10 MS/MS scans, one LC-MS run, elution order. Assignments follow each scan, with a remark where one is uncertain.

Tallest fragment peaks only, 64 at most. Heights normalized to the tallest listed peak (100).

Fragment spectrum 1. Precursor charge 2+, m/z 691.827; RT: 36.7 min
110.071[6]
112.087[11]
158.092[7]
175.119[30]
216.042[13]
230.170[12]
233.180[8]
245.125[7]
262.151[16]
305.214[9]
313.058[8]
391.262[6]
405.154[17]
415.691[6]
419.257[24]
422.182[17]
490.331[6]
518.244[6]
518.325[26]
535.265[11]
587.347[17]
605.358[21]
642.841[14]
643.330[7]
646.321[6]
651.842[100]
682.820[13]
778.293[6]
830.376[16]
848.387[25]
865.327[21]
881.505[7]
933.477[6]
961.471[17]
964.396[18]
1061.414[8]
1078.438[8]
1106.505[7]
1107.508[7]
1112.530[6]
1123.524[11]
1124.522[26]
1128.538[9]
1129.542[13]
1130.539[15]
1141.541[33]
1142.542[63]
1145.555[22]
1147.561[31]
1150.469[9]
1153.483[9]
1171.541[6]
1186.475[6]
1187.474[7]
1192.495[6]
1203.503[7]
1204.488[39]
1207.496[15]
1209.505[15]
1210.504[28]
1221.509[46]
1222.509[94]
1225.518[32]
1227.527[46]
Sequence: [TMTpro]-NVSY[Phospho]IC[Carbamidomethyl]SR
Probability correct: 99%
Could also be: none close
Formula: C49[13C]7H93N14[15N]2O20PS
Calculated monoisotopic mass: 1381.6386 Da
Intensity explained: 32%
Assigned peaks: 112.087 = R-17 immonium; 158.092 = y1-17; 175.119 = y1; 216.042 = Y(ph) immonium; 245.125 = y2-17; 262.151 = y2; 305.214 = cleaved tag; 391.262 = a1; 405.154 = y3-17; 419.257 = b1; 422.182 = y3; 490.331 = a2; 518.244 = y4-17; 518.325 = b2; 535.265 = y4; 587.347 = b3-18; 605.358 = b3; 642.841 = precursor-98^2; 682.820 = precursor-18^2; 778.293 = y5; 830.376 = b4-18; 848.387 = b4; 865.327 = y6; 933.477 = a5; 961.471 = b5; 964.396 = y7

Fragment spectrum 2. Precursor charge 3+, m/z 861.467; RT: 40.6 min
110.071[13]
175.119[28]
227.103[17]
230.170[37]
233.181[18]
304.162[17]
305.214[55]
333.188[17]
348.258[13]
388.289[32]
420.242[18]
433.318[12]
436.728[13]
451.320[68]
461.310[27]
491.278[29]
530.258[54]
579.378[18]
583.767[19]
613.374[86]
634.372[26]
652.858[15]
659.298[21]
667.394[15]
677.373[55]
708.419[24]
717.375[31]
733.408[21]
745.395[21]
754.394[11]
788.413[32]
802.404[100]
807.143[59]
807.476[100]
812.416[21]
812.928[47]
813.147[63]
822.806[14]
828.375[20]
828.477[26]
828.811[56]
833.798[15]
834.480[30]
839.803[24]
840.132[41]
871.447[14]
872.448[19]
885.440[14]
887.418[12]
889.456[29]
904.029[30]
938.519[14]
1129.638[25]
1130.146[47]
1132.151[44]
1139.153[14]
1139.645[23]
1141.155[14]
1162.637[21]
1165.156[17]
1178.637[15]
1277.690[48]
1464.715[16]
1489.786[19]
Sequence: [TMTpro]-RM[Oxidation]S[Phospho]PK[TMTpro]PELTEEQK[TMTpro] as its M+1 isotope
Probability correct: 99%
Could also be: none close
Formula: C90[13C]21H189N22[15N]6O36PS
Calculated monoisotopic mass: 2580.3804 Da
Intensity explained: 28%
Taxon: Homo sapiens
Assigned peaks: 305.214 = cleaved tag; 433.318 = a1; 451.320 = y1; 461.310 = b1; 579.378 = y2; 652.858 = b5^2; 677.373 = b3-98; 708.419 = y3; 828.477 = precursor-98^3; 828.811 = precursor-98^3 iso1; 839.803 = precursor-64^3; 840.132 = precursor-64^3 iso1; 904.029 = y10^2; 938.519 = y5; 1162.637 = y7-18; 1277.690 = y8

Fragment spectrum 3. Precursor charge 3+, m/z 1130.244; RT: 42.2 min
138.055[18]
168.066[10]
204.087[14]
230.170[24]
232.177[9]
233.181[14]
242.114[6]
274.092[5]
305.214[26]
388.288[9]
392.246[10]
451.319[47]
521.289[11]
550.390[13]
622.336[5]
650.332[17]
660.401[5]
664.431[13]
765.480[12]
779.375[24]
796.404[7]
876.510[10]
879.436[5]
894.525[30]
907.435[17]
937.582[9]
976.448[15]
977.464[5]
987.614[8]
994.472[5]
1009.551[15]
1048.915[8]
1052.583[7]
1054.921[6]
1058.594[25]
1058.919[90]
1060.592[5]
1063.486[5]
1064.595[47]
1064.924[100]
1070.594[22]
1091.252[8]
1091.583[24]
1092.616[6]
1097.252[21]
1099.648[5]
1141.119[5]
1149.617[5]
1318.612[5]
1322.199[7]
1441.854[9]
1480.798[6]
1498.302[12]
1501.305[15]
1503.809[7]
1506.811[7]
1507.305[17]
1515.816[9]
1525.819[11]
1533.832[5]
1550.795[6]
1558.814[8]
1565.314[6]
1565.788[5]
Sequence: [TMTpro]-SEEEQSS[Phospho]S[Phospho]SVK[TMTpro]K[TMTpro]DETNVK[TMTpro] as its M+1 isotope
Probability correct: 35%
Could also be: [TMTpro]-SEEEQSS[Phospho]SS[Phospho]VK[TMTpro]K[TMTpro]DETNVK[TMTpro] as its M+1 isotope [25%]; [TMTpro]-SEEEQSSS[Phospho]S[Phospho]VK[TMTpro]K[TMTpro]DETNVK[TMTpro] as its M+1 isotope [20%]; [TMTpro]-SEEEQS[Phospho]SS[Phospho]SVK[TMTpro]K[TMTpro]DETNVK[TMTpro] as its M+1 isotope [5%]
Taxon: Homo sapiens
Assigned peaks under the best match: 305.214 = cleaved tag; 392.246 = b1; 451.319 = y1; 521.289 = b2; 550.390 = y2; 622.336 = a3; 650.332 = b3; 664.431 = y3; 765.480 = y4; 779.375 = b4; 876.510 = y5-18; 879.436 = a5; 894.525 = y5; 907.435 = b5; 937.582 = y8^2; 976.448 = b6-18; 994.472 = b6; 1009.551 = y6; 1063.486 = b7-98; 1097.252 = precursor-98^3; 1441.854 = y7

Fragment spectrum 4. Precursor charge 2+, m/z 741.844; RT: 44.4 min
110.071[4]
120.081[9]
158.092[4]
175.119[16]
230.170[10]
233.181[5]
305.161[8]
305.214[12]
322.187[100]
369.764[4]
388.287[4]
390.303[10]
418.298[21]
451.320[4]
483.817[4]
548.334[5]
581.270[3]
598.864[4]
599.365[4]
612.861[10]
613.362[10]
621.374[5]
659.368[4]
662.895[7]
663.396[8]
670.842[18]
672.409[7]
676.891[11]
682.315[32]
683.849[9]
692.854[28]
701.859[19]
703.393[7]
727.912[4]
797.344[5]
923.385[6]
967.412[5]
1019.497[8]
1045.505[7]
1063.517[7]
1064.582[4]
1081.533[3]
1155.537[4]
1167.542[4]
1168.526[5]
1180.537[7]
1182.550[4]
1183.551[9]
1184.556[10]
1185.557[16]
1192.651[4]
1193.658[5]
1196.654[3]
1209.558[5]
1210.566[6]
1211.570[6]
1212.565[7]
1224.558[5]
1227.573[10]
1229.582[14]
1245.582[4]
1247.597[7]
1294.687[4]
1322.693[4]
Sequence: [TMTpro]-ITS[Phospho]DTSGDFR
Probability correct: 85%
Could also be: [TMTpro]-IT[Phospho]SDTSGDFR [15%]
Formula: C53[13C]7H97N14[15N]2O25P
Calculated monoisotopic mass: 1481.6724 Da
Intensity explained: 45%
Taxon: Homo sapiens
Assigned peaks under the best match: 120.081 = F immonium; 158.092 = y1-17; 175.119 = y1; 305.161 = y2-17; 305.214 = cleaved tag; 322.187 = y2; 390.303 = a1; 418.298 = b1; 581.270 = y5; 682.315 = y6; 692.854 = precursor-98^2; 703.393 = b4-98; 797.344 = y7; 967.412 = y9-98; 1063.517 = b8-98

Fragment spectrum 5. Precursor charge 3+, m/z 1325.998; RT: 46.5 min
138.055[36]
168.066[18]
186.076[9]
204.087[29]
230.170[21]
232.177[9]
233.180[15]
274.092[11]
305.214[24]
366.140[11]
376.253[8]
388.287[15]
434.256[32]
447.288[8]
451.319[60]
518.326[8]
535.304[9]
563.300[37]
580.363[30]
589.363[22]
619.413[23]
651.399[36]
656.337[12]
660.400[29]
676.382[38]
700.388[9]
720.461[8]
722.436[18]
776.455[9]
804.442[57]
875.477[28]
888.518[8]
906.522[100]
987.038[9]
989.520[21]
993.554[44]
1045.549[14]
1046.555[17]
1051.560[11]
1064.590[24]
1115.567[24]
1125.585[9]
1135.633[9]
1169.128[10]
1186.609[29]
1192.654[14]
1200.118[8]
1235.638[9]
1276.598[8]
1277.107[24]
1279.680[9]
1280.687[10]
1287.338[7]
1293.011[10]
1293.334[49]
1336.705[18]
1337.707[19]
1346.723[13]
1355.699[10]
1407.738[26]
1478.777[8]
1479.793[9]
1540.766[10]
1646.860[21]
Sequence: [TMTpro]-EELQANGS[Phospho]APAADK[TMTpro]EEPAAAGSGAASPSAAEK[TMTpro] as its M+1 isotope
Probability correct: 99%
Could also be: none close
Formula: C146[13C]21H272N39[15N]6O63P
Calculated monoisotopic mass: 3973.9728 Da
Intensity explained: 64%
Taxon: Homo sapiens
Assigned peaks: 305.214 = cleaved tag; 434.256 = b1; 451.319 = y1; 535.304 = a2; 563.300 = b2; 580.363 = y2; 651.399 = y3; 676.382 = b3; 722.436 = y4; 804.442 = b4; 875.477 = b5; 888.518 = y6-18; 906.522 = y6; 987.038 = b14-98^2; 989.520 = b6; 993.554 = y7; 1051.560 = b15-98^2; 1064.590 = y8; 1115.567 = b8-98; 1135.633 = y9; 1169.128 = y19^2; 1186.609 = b9-98; 1192.654 = y10; 1200.118 = b18-98^2; 1235.638 = b19-98^2; 1279.680 = y11; 1280.687 = y11 iso1; 1293.011 = precursor-98^3; 1336.705 = y12; 1337.707 = y12 iso1; 1407.738 = y13; 1478.777 = y14; 1479.793 = y14 iso1; 1540.766 = b13-98; 1646.860 = y16

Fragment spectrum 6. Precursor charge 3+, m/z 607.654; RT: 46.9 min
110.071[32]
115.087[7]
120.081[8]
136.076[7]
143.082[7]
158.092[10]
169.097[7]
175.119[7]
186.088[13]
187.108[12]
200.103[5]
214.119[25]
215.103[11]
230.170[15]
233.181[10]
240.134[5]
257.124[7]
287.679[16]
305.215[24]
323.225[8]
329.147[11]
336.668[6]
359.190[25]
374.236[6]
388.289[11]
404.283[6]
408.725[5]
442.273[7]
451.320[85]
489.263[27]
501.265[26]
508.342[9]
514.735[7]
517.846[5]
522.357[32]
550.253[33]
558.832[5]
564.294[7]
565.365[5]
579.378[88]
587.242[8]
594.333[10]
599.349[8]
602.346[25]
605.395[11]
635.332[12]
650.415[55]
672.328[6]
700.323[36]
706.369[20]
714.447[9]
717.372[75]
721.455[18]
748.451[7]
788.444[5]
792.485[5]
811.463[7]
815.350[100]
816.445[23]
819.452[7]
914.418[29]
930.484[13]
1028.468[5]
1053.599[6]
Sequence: [TMTpro]-S[Phospho]DIDVNAAAGAK[TMTpro] as its M+1 isotope
Probability correct: 99%
Could also be: none close
Formula: C62[13C]14H129N16[15N]4O28P
Calculated monoisotopic mass: 1818.9374 Da
Intensity explained: 67%
Taxon: Homo sapiens
Assigned peaks: 115.087 = AA-28 internal; 143.082 = AA internal; 158.092 = NA-28 internal; 186.088 = NA internal; 187.108 = DV-28 internal; 200.103 = AAG internal; 214.119 = VN internal; 215.103 = DV internal; 257.124 = NAA internal; 305.215 = cleaved tag; 329.147 = DVN internal; 451.320 = y1; 489.263 = b2-98; 522.357 = y2; 579.378 = y3; 587.242 = b2; 602.346 = b3-98; 650.415 = y4; 672.328 = a3; 700.323 = b3; 717.372 = b4-98; 721.455 = y5; 792.485 = y6; 815.350 = b4; 816.445 = b5-98; 914.418 = b5; 930.484 = b6-98; 1028.468 = b6

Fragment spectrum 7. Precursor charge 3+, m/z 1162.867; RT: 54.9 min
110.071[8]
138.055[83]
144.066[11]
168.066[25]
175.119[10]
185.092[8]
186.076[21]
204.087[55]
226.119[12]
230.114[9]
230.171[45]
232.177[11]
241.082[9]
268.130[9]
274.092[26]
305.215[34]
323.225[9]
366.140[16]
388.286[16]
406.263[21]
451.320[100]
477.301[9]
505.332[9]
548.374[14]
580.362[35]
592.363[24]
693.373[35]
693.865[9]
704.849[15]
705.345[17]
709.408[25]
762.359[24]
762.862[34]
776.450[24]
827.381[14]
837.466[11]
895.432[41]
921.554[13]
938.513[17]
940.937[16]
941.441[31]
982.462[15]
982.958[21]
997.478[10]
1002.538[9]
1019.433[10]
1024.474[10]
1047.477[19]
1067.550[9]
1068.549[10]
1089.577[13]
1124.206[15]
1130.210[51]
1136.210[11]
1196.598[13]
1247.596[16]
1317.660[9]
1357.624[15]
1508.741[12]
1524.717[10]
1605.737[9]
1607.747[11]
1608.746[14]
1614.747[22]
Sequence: [TMTpro]-TATDSDERIDDEIDT[Phospho]EVEETQEEK[TMTpro] as its M+1 isotope
Probability correct: 99%
Could also be: none close
Formula: C127[13C]14H228N31[15N]4O64P
Calculated monoisotopic mass: 3484.5751 Da
Intensity explained: 43%
Taxon: Homo sapiens
Assigned peaks: 305.215 = cleaved tag; 406.263 = b1; 451.320 = y1; 477.301 = b2; 580.362 = y2; 693.373 = b4; 704.849 = b10^2; 705.345 = b10^2 iso1; 709.408 = y3; 762.359 = b11^2; 762.862 = b11^2 iso1; 837.466 = y4; 895.432 = b6; 938.513 = y5; 940.937 = b14^2; 941.441 = b14^2 iso1; 982.462 = b15-98^2; 982.958 = b15-98^2 iso1; 1024.474 = b7; 1067.550 = y6; 1068.549 = y6 iso1; 1196.598 = y7; 1605.737 = y10

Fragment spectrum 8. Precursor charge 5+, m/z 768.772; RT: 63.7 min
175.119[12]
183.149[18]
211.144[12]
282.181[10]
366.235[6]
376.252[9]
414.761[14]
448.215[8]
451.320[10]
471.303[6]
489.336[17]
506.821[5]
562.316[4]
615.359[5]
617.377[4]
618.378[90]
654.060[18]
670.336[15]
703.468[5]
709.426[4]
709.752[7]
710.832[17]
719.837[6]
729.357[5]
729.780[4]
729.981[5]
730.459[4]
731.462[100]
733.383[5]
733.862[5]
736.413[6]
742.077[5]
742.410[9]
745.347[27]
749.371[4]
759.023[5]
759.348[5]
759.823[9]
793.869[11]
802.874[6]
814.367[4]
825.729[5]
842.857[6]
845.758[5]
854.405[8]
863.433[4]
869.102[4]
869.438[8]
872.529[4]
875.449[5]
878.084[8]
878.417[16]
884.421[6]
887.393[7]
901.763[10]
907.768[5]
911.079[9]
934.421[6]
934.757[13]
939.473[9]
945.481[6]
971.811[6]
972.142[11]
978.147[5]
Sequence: [TMTpro]-ALELPLAASSIPRPRT[Phospho]PS[Phospho]PESHRS[Phospho]PAEGSER
Probability correct: 35%
Could also be: [TMTpro]-ALELPLAAS[Phospho]SIPRPRTPS[Phospho]PESHRS[Phospho]PAEGSER [20%]; [TMTpro]-ALELPLAASS[Phospho]IPRPRTPS[Phospho]PESHRS[Phospho]PAEGSER [15%]; [TMTpro]-ALELPLAAS[Phospho]SIPRPRT[Phospho]PSPESHRS[Phospho]PAEGSER [5%]
Assigned peaks under the best match: 175.119 = y1; 183.149 = LP-28 internal; 211.144 = LP internal; 282.181 = PLA internal; 376.252 = b1; 448.215 = y4; 489.336 = b2; 618.378 = b3; 703.468 = a4; 710.832 = y13-98^2; 731.462 = b4; 745.347 = y7; 759.823 = y13^2; 814.367 = y8-98; 842.857 = y15-98^2

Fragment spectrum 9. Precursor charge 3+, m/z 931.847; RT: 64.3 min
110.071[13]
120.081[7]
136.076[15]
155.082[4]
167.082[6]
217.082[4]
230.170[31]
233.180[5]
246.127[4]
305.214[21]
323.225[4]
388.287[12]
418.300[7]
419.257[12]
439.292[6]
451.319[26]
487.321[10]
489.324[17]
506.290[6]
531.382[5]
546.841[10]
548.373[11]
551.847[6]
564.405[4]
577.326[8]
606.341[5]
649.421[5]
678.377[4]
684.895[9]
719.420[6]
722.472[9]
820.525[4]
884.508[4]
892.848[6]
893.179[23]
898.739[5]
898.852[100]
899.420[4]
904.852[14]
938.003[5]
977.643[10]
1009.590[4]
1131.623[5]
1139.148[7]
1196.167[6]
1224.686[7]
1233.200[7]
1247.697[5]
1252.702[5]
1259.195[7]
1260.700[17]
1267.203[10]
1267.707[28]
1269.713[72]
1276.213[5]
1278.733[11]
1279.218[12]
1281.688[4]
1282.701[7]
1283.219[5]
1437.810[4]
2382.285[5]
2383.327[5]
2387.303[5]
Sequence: [TMTpro]-NSATFK[TMTpro]S[Phospho]FEDRVGTIK[TMTpro] as its M+1 isotope
Probability correct: 98%
Could also be: none close
Formula: C103[13C]21H202N25[15N]6O38P
Calculated monoisotopic mass: 2791.5091 Da
Intensity explained: 35%
Taxon: Homo sapiens
Assigned peaks: 120.081 = F immonium; 305.214 = cleaved tag; 419.257 = b1; 451.319 = y1; 489.324 = y6^2; 506.290 = b2; 546.841 = y7^2; 564.405 = y2; 577.326 = b3; 678.377 = b4; 684.895 = y9^2; 722.472 = y4; 898.852 = precursor-98^3; 977.643 = y6; 1437.810 = y10-98

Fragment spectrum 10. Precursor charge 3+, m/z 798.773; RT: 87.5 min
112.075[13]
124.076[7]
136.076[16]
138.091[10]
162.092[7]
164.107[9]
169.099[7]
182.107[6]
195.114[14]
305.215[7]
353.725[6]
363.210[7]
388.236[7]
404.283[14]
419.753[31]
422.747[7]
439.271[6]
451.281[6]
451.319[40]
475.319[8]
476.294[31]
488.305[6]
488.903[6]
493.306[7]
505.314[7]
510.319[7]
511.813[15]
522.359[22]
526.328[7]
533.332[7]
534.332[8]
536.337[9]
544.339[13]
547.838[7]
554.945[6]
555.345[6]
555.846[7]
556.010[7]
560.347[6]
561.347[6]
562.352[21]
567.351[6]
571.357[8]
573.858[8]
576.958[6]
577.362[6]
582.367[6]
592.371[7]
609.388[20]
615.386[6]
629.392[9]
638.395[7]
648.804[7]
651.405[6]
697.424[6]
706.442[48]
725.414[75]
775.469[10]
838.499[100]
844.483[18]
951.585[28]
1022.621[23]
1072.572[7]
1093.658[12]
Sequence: [TMTpro]-VASYLLAALGGNSS[Phospho]PSAK[TMTpro]
Probability correct: 95%
Could also be: none close
Formula: C91[13C]14H175N22[15N]4O34P
Calculated monoisotopic mass: 2393.2853 Da
Intensity explained: 55%
Taxon: Homo sapiens
Assigned peaks: 136.076 = Y immonium; 305.215 = cleaved tag; 353.725 = y4^2; 388.236 = y5-98^2; 404.283 = b1; 451.319 = y1; 475.319 = b2; 522.359 = y2; 544.339 = b3-18; 562.352 = b3; 609.388 = y3; 697.424 = a4; 706.442 = y4; 725.414 = b4; 775.469 = y5-98; 838.499 = b5; 951.585 = b6; 1022.621 = b7; 1093.658 = b8

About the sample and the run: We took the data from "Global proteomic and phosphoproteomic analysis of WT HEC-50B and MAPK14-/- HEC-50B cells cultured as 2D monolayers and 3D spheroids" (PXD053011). Sample: Homo sapiens. The study asks how 3D spheroid culture, which mimics malignant peritoneal effusion, changes the proteome and phosphoproteome of high grade endometrial carcinoma cells, and whether the kinase MAPK14 (p38a) is needed for these changes. Wild type and MAPK14 knockout HEC-50B cells were grown as 2D monolayers or 3D spheroids for 12 days in biological triplicate, then TMTpro 16plex labelled and pooled. These runs are the phosphopeptide-enriched fractions of the pooled plex. Experimental condition: strain: HEC-50B; material: cells; time: 12 days culture; extract: phosphopeptides (Fe-NTA enrichment); mixed conditions: wild type and MAPK14 knockout, 2D monolayer and 3D spheroid; fraction: 1. Cleavage enzyme: trypsin. Acquired on Orbitrap Exploris 480 with HCD.